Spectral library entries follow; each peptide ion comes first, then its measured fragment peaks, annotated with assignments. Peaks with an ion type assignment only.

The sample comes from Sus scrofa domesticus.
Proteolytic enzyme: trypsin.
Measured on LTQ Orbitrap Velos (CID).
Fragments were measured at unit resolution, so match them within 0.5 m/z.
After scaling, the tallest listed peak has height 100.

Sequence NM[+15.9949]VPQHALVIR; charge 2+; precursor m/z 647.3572
245.11 (5) (b_2-NH3)
262.13 (22) (b_2)
288.29 (2) (y_2)
343.26 (3) (b_3-H2O)
361.23 (13) (b_3)
387.39 (5) (y_3)
467.43 (20) (y_8^2)
500.43 (8) (y_4)
516.90 (17) (y_9^2)
571.41 (9) (y_5)
708.50 (12) (y_6)
794.41 (6) (b_7)
836.68 (4) (y_7)
933.61 (100) (y_8)
934.55 (48) (y_8+i)
1006.58 (2) (b_9)
1032.72 (11) (y_9)
1033.68 (2) (y_9+i)
1119.69 (2) (b_10)
P(correct): 0.99

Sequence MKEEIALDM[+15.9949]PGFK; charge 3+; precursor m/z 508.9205
351.66 (16) (b_6^2)
412.43 (64) (y_7^2)
448.13 (65) (y_4 or y_8^2)
465.67 (32) (b_8^2 or y_12^3)
539.31 (16) (b_9^2)
595.28 (18) (y_5)
616.46 (16) (b_11^2)
631.36 (39) (b_5)
633.46 (15) (y_11^2)
690.20 (14) (b_12^2)
697.31 (21) (y_12^2)
702.45 (66) (b_6)
703.48 (11) (b_6+i)
710.34 (100) (y_6)
711.40 (27) (y_6+i)
823.51 (39) (y_7)
824.41 (9) (y_7+i)
894.60 (9) (y_8)
P(correct): 0.99

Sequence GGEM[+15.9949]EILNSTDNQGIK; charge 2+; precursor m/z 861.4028
317.23 (7) (y_3)
391.21 (9) (b_4)
445.27 (7) (y_4)
502.24 (6) (b_5-H2O)
520.16 (7) (b_5)
559.30 (17) (y_5)
605.38 (6) (a_6)
615.30 (7) (b_6-H2O)
633.30 (20) (b_6)
634.28 (5) (b_6+i)
674.33 (24) (y_6)
718.37 (7) (a_7)
728.36 (13) (b_7-H2O)
740.13 (6) (y_13^2)
746.29 (26) (b_7)
747.22 (9) (b_7+i)
775.42 (18) (y_7)
930.42 (7) (b_9-NH3)
958.56 (7) (y_9-H2O)
959.56 (17) (y_9-NH3)
976.51 (99) (y_9)
977.48 (15) (y_9+i)
1048.57 (8) (b_10)
1072.52 (12) (y_10-NH3)
1073.55 (7) (y_10-NH3+i)
1089.60 (100) (y_10)
1090.54 (17) (y_10+i)
1146.50 (5) (b_11-NH3)
1202.74 (19) (y_11)
1203.65 (4) (y_11+i)
1558.83 (5) (b_15-NH3)
P(correct): 0.99